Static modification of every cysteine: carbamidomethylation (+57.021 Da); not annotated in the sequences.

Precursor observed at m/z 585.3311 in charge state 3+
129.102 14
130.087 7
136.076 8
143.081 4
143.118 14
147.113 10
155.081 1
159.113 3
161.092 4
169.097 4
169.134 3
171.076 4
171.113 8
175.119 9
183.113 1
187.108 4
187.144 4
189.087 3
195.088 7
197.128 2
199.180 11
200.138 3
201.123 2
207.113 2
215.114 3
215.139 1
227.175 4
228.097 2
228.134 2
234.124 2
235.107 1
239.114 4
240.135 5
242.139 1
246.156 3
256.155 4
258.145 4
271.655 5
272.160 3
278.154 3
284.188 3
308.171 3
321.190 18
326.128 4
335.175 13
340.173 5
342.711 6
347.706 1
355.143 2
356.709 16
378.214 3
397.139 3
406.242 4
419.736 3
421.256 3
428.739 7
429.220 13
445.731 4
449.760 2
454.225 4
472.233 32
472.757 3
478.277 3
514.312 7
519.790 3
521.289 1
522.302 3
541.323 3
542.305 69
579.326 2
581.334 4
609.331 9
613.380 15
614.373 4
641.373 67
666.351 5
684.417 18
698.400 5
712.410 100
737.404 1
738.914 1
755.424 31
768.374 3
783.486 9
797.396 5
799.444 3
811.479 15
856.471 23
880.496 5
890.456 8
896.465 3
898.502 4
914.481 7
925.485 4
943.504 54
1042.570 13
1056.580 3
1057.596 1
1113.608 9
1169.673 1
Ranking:
#1 RNSALVAVSTGLLHGMK | 99%
Modified residues: none | Elemental formula: C75H132N24O22S | Theoretical neutral mass: 1752.9669 Da | Error: +2.6 ppm | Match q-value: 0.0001 | Measured neutral mass: 1752.971 Da | Residues whose order the peaks leave open: N2-A4
Interpreted peaks: [(129.102, "y1-H2O+"), (130.087, "y1-NH3+"), (143.118, "internal VA-CO"), (147.113, "y1+"), (159.113, "internal VS-CO"), (161.092, "internal ST-CO"), (169.097, "internal VS-H2O"), (171.076, "internal ST-H2O"), (171.113, "internal VA"), (187.108, "internal VS"), (189.087, "internal ST"), (195.088, "internal HG"), (199.180, "internal LL-CO"), (215.114, "b4++"), (227.175, "internal LL"), (240.135, "internal AVS-H2O"), (258.145, "internal AVS"), (271.655, "b5++"), (272.160, "internal SAL"), (278.154, "y2+"), (308.171, "internal LHG"), (321.190, "b6++"), (326.128, "internal HGM"), (335.175, "y3+"), (340.173, "b3-H2O+"), (347.706, "b7-H2O++"), (356.709, "b7++"), (378.214, "y7++"), (406.242, "b8++"), (419.736, "y8-H2O++"), (421.256, "internal GLLH"), (428.739, "y8++"), (429.220, "b4+"), (449.760, "b9++"), (454.225, "y4-H2O+"), (472.233, "y4+"), (514.312, "a5+"), (519.790, "b11-H2O++"), (542.305, "b5+"), (579.326, "prec-H2O+++"), (613.380, "a6+"), (641.373, "b6+"), (684.417, "a7+"), (698.400, "y6+"), (712.410, "b7+"), (738.914, "b15++"), (755.424, "y7+"), (783.486, "a8+"), (799.444, "y16++"), (811.479, "b8+"), (856.471, "y8+"), (880.496, "b9-H2O+"), (898.502, "b9+"), (925.485, "y9-H2O+"), (943.504, "y9+"), (1042.570, "y10+"), (1056.580, "b11+"), (1113.608, "y11+"), (1169.673, "b12+")]

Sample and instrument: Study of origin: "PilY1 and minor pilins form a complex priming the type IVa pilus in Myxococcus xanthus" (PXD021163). The sample was taken from Myxococcus xanthus DK 1622. Sample details: strain: DK1622 derivative. The sample was digested using trypsin. Instrument for these spectra: Q Exactive.